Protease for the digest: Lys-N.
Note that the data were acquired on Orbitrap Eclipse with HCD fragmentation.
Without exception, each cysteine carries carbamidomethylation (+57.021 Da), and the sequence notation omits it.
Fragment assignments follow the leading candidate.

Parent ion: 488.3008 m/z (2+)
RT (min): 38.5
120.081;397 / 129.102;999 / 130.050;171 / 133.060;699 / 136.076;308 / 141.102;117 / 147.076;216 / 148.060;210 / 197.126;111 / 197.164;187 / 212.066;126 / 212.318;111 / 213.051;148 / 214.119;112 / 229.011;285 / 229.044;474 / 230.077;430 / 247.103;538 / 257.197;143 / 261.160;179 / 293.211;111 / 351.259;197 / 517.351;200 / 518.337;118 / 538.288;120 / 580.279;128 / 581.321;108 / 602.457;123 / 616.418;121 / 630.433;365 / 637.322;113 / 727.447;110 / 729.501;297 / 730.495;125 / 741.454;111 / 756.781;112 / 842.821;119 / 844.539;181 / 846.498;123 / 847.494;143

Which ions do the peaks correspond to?
133.060: y1
247.103: y2
230.077: y2-NH3
120.081: immonium F
630.433: b5
729.501: b6
517.351: b4
257.197: b2
847.494: y7

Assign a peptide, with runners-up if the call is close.
KKLFLVNN
Probability correct: 0.99
Competing matches: none found

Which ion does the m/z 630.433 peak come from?
m/z 630.433 is labelled b5, which refers to the first 5 residues (KKLFL), charge 1+.

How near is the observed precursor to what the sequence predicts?
The theoretical m/z is 488.3029, which gives an error of -4.4 ppm.